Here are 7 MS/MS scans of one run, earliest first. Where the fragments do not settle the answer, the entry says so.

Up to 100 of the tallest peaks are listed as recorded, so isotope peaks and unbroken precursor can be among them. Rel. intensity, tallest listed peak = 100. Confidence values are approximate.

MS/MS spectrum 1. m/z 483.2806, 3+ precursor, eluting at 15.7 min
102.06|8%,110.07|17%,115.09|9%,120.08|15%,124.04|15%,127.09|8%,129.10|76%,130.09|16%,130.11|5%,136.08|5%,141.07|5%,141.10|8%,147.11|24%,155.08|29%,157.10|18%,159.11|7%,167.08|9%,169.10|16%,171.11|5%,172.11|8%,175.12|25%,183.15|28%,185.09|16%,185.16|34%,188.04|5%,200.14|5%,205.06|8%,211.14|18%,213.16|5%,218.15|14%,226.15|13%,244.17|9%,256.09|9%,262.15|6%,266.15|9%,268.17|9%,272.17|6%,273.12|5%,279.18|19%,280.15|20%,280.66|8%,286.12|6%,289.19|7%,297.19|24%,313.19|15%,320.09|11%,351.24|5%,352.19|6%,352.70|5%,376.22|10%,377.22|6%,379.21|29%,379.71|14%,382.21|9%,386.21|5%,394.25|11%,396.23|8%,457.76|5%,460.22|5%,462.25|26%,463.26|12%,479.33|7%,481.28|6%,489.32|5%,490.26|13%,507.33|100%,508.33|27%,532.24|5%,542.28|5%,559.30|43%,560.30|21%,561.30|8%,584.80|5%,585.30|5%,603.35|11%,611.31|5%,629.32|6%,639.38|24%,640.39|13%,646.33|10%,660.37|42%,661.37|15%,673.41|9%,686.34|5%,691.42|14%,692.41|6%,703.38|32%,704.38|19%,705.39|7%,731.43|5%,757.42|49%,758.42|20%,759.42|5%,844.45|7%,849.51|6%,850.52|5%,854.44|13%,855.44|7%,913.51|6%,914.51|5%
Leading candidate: KPAPLPSPGLNSAAK
Est. probability: 0.99
Modifications: none
Precursor mass error: +0.3 ppm
Peak identities: 507.33 -> b5 | 129.10 -> y1-H2O | 757.42 -> y8 | 660.37 -> y7 | 379.21 -> y8²⁺ | 508.33 -> b5 isotope | 462.25 -> y10-H2O²⁺ | 147.11 -> y1 | 297.19 -> b3 | 758.42 -> y8 isotope | 279.18 -> b3-H2O | 130.09 -> y1-NH3 | 661.37 -> y7 isotope | 691.42 -> b7 | 379.71 -> y8²⁺ isotope | 218.15 -> y2 | 226.15 -> b2 | 603.35 -> y6 | 394.25 -> b4 | 376.22 -> y4 | 266.15 -> PAP internal | 268.17 -> PGL internal | 382.21 -> PGLN internal | 844.45 -> y9 | 289.19 -> y3 | 692.41 -> b7 isotope | 200.14 -> y2-H2O | 273.12 -> NSA internal | 489.32 -> b5-H2O | 130.11 -> y1-H2O isotope

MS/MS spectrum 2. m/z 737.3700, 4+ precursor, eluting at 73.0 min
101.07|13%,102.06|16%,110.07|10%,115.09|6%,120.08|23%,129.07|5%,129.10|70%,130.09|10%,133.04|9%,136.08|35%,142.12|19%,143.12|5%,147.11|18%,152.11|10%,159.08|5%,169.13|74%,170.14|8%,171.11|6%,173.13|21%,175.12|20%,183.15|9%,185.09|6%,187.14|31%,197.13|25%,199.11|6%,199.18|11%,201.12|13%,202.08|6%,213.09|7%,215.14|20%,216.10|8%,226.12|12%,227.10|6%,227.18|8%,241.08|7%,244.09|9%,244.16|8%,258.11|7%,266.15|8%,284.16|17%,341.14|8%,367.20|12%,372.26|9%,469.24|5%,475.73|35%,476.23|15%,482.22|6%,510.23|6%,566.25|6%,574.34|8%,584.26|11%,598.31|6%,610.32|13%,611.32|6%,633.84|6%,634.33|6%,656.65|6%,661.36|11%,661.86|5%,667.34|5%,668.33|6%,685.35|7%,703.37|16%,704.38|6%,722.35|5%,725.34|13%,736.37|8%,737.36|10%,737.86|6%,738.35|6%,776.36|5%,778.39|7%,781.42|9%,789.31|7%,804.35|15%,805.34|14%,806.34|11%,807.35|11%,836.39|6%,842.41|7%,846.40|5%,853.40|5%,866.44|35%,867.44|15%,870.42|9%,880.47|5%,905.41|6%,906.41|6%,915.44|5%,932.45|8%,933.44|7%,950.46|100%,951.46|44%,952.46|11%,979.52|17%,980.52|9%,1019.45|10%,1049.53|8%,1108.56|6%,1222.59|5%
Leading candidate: LTPVSLSNSPIKGADC(+57.02)QEVPQDKDGYK
Est. probability: 0.90
Modifications: carbamidomethylation on C16
Precursor mass error: +2.3 ppm
Peak identities: 950.46 -> y8 | 129.10 -> y1-H2O | 951.46 -> y8 isotope | 475.73 -> y8²⁺ | 136.08 -> imm(Y) | 187.14 -> a2 | 197.13 -> b2-H2O | 215.14 -> b2 | 147.11 -> y1 | 979.52 -> b10-NH3 | 284.16 -> PVS internal | 102.06 -> imm(E) | 476.23 -> y8²⁺ isotope | 101.07 -> imm(Q) | 725.34 -> y6 | 610.32 -> y5 | 367.20 -> y3 | 952.46 -> y8 2nd isotope | 584.26 -> PQDKD internal | 737.36 -> p⁴⁺ | 130.09 -> y1-NH3 | 244.09 -> GAD internal | 133.04 -> imm(C(cam)) | 980.52 -> b10-NH3 isotope | 932.45 -> y8-H2O | 266.15 -> PVS-H2O internal | 1049.53 -> y9 | 341.14 -> PQD internal | 933.44 -> y8-NH3 | 482.22 -> y4 | 611.32 -> y5 isotope | 836.39 -> y7-NH3 | 853.40 -> y7 | 469.24 -> PQDK internal

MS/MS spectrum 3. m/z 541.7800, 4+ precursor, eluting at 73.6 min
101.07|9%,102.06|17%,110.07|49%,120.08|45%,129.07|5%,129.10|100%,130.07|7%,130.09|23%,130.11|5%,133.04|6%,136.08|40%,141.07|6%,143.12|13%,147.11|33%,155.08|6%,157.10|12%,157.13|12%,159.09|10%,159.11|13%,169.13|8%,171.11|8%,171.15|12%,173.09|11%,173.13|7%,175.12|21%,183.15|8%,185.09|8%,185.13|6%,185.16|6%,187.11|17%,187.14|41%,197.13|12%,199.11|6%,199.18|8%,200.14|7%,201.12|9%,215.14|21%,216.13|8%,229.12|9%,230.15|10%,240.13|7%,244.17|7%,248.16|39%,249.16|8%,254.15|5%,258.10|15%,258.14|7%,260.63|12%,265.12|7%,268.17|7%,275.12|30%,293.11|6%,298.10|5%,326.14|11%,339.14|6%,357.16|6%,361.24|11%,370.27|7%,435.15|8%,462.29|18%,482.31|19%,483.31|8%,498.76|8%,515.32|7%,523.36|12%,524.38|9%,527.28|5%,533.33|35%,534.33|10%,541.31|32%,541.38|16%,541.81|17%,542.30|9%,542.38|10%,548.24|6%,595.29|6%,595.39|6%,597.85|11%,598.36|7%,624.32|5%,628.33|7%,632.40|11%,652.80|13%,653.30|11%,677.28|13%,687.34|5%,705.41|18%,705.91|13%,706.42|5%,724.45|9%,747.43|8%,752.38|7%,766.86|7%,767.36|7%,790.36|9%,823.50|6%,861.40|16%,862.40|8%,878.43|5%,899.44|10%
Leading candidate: HHC(+57.02)LELAKEADLDVATITK
Est. probability: 0.99
Modifications: carbamidomethylation on C3
Precursor mass error: -3.9 ppm
Peak identities: 129.10 -> y1-H2O | 110.07 -> imm(H) | 248.16 -> y2 | 533.33 -> y5 | 147.11 -> y1 | 275.12 -> b2 | 130.09 -> y1-NH3 | 462.29 -> y4 | 102.06 -> imm(E) | 861.40 -> b7 | 652.80 -> b11²⁺ | 677.28 -> b5 | 653.30 -> b11²⁺ isotope | 632.40 -> y6 | 361.24 -> y3 | 230.15 -> y2-H2O | 534.33 -> y5 isotope | 790.36 -> b6 | 435.15 -> b3 | 747.43 -> y7 | 249.16 -> y2 isotope | 862.40 -> b7 isotope | 767.36 -> b13²⁺ isotope | 766.86 -> b13²⁺ | 515.32 -> y5-H2O | 133.04 -> imm(C(cam)) | 595.29 -> b10²⁺ | 339.14 -> b5²⁺ | 548.24 -> b4 | 130.11 -> y1-H2O isotope

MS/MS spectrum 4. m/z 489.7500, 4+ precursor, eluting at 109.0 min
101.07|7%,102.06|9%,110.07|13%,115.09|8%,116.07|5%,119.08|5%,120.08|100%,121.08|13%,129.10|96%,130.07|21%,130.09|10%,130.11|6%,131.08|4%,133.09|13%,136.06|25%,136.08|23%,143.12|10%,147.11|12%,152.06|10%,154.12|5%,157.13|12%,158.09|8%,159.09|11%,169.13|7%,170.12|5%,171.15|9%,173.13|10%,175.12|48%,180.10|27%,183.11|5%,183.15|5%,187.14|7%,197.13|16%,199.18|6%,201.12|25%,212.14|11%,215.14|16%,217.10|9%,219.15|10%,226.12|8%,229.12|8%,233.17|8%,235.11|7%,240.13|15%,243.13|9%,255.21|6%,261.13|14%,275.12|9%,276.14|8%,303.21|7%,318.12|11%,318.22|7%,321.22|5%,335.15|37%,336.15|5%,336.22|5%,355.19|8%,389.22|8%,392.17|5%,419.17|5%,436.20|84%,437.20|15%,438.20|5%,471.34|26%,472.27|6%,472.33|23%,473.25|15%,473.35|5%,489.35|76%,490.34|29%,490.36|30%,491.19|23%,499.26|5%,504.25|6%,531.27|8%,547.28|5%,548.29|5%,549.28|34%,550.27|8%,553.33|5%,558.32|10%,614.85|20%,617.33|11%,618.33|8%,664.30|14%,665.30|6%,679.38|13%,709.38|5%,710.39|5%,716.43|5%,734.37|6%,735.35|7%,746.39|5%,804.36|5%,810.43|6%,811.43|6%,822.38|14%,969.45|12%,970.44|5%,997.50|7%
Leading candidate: IM(+15.99)KIDIEKFSADLTC(+57.02)R
Est. probability: 0.90
Modifications: oxidation on M2 and carbamidomethylation on C15
Precursor mass error: -7.5 ppm
Peak identities: 120.08 -> imm(F) | 436.20 -> y3 | 175.12 -> y1 | 335.15 -> y2 | 549.28 -> y4 | 197.13 -> b2-CH4SO | 437.20 -> y3 isotope | 664.30 -> y5 | 822.38 -> y7 | 261.13 -> b2 | 121.08 -> imm(F) isotope | 969.45 -> y8 | 318.12 -> y2-NH3 | 617.33 -> b5 | 102.06 -> imm(E) | 158.09 -> y1-NH3 | 531.27 -> y4-H2O | 389.22 -> b3 | 735.35 -> y6 | 665.30 -> y5 isotope | 504.25 -> M(+15.99)KID internal | 419.17 -> y3-NH3 | 970.44 -> y8 isotope | 438.20 -> y3 2nd isotope | 336.15 -> y2 isotope | 553.33 -> b5-CH4SO

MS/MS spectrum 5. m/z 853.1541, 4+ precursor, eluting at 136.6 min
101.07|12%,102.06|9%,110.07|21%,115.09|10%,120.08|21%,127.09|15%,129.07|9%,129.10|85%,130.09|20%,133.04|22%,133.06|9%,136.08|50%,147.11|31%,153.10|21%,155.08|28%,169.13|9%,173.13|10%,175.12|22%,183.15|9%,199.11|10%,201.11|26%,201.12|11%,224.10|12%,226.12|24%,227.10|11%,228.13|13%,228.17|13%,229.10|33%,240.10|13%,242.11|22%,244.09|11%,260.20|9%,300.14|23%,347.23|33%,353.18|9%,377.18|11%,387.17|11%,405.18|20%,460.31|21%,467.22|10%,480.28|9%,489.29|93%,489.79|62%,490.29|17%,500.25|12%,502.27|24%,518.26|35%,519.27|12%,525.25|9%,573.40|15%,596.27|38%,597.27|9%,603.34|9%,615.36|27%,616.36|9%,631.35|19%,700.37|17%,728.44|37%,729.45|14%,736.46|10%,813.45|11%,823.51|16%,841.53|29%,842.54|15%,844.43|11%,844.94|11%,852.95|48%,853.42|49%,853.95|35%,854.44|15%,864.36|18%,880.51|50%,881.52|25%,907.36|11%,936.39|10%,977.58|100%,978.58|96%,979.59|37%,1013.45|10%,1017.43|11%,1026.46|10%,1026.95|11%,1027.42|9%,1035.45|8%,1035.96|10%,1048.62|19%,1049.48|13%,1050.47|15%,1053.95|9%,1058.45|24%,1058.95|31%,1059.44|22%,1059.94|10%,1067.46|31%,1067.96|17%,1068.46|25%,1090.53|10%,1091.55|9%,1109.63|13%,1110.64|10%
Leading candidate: VKM(+15.99)DC(+57.02)QEC(+57.02)PEGYRVTYTPMAPGSYLISIK
Est. probability: 0.99
Modifications: oxidation on M3, carbamidomethylation on C5 and carbamidomethylation on C8
Precursor mass error: +0.3 ppm
Peak identities: 977.58 -> y9 | 978.58 -> y9 isotope | 489.29 -> y9²⁺ | 129.10 -> y1-H2O | 489.79 -> y9²⁺ isotope | 880.51 -> y8 | 136.08 -> imm(Y) | 979.59 -> y9 2nd isotope | 518.26 -> PGSYL internal | 347.23 -> y3 | 1067.46 -> b17²⁺ | 147.11 -> y1 | 1058.95 -> b17-H2O²⁺ isotope | 1068.46 -> b17²⁺ 2nd isotope | 881.52 -> y8 isotope | 1058.45 -> b17-H2O²⁺ | 226.12 -> APG internal | 300.14 -> PMA internal | 242.11 -> PGS internal | 1059.44 -> b17-H2O²⁺ 2nd isotope | 133.04 -> imm(C(cam)) | 460.31 -> y4 | 405.18 -> PGSY internal | 130.09 -> y1-NH3 | 631.35 -> PGSYLI internal | 490.29 -> y9²⁺ 2nd isotope | 1067.96 -> b17²⁺ isotope | 573.40 -> y5 | 228.17 -> b2 | 224.10 -> PGS-H2O internal | 101.07 -> imm(Q) | 519.27 -> PGSYL internal isotope | 907.36 -> b7 | 1059.94 -> b17-H2O²⁺ 3rd isotope | 736.46 -> y6 | 480.28 -> y9-H2O²⁺ | 102.06 -> imm(E) | 260.20 -> y2

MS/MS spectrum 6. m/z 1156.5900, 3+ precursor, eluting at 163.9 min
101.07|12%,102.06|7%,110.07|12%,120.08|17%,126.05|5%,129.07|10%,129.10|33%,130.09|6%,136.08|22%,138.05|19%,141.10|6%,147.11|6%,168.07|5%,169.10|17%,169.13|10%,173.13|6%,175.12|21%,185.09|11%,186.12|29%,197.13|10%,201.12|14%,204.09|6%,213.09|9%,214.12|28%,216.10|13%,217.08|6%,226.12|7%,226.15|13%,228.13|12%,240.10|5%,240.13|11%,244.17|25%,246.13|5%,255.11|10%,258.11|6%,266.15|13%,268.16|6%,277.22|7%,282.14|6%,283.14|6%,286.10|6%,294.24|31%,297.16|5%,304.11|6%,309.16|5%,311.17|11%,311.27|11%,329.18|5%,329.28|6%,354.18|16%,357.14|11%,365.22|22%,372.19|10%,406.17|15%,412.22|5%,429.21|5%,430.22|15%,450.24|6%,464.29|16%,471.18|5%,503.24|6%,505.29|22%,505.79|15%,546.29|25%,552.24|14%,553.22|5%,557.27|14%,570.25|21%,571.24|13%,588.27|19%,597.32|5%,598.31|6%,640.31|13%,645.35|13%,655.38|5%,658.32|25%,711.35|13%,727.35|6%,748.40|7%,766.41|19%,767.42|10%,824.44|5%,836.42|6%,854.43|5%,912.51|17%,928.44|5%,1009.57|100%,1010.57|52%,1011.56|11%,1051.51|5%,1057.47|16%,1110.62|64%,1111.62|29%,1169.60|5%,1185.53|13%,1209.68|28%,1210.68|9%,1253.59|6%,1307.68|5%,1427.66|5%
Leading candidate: NVSESAPPSFQTPVN(+0.98)TVSSTNLVTPPAVVSSQPK
Est. probability: 0.35
Other possibilities: NVSESAPPSFQTPVNTVSSTN(+0.98)LVTPPAVVSSQPK (confidence 0.30); NVSESAPPSFQ(+0.98)TPVNTVSSTNLVTPPAVVSSQPK (confidence 0.20)
These differ only in where the modification sits.
Peak identities, assuming the first: 1009.57 -> y10 | 1110.62 -> y11 | 1010.57 -> y10 isotope | 129.10 -> y1-H2O | 1111.62 -> y11 isotope | 186.12 -> a2 | 214.12 -> b2 | 1209.68 -> y12 | 658.32 -> PPSFQT internal | 546.29 -> y5 | 244.17 -> y2 | 365.22 -> PPAV internal | 505.29 -> y10²⁺ | 570.25 -> b6-H2O | 588.27 -> b6 | 120.08 -> imm(F) | 912.51 -> y9 | 464.29 -> PPAVV internal | 505.79 -> y10²⁺ isotope | 557.27 -> PPSFQ internal | 226.15 -> y2-H2O | 645.35 -> y6 | 266.15 -> APP internal | 571.24 -> b6-NH3 | 101.07 -> imm(Q) | 311.17 -> TNL-H2O internal | 1210.68 -> y12 isotope | 102.06 -> imm(E) | 268.16 -> PAV internal | 304.11 -> SES internal | 147.11 -> y1 | 283.14 -> b3-H2O | 282.14 -> PPS internal | 286.10 -> SES-H2O internal | 130.09 -> y1-NH3 | 429.21 -> PPSF internal | 329.18 -> TNL internal

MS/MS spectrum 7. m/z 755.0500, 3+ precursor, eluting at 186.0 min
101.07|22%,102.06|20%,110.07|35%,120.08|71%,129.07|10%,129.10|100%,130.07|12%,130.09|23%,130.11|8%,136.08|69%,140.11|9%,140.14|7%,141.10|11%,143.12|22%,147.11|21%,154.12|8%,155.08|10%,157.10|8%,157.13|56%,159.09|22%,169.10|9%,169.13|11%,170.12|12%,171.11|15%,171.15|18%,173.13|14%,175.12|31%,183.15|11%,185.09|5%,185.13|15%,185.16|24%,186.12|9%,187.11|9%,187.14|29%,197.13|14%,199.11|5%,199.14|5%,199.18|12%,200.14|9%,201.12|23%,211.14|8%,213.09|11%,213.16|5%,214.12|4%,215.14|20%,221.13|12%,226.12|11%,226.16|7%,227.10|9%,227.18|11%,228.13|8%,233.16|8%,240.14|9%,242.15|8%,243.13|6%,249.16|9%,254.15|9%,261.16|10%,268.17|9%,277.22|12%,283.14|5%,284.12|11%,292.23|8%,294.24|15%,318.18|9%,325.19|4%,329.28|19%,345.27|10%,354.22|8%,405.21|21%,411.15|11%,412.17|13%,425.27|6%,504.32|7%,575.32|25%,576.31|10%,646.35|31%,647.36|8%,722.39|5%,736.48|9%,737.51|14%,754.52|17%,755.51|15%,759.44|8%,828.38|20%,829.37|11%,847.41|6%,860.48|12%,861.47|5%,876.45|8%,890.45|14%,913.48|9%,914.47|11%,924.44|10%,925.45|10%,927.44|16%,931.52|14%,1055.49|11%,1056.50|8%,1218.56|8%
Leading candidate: TTSC(+57.02)QHLVQYLATIAGISGNK picked at isotope +1
Est. probability: 0.65
Other possibilities: TTSC(+57.02)QHLVQ(+0.98)YLATIAGISGNK (confidence 0.25)
A deamidated peptide is hard to tell from a heavier isotope of the unmodified one.
Peak identities, assuming the first: 129.10 -> y1-H2O | 136.08 -> imm(Y) | 110.07 -> imm(H) | 646.35 -> y7 | 575.32 -> y6 | 130.09 -> y1-NH3 | 101.07 -> imm(Q) | 405.21 -> y4 | 147.11 -> y1 | 927.44 -> b8 | 931.52 -> y10 | 860.48 -> y9 | 1055.49 -> b9 | 261.16 -> y2 | 318.18 -> y3 | 1056.50 -> b9 isotope | 242.15 -> IAG internal | 130.11 -> y1-H2O isotope | 759.44 -> y8 | 647.36 -> y7 isotope | 1218.56 -> b10 | 185.09 -> b2-H2O

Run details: Organism of origin: Homo sapiens. Proteolysis: trypsin. These are HCD spectra.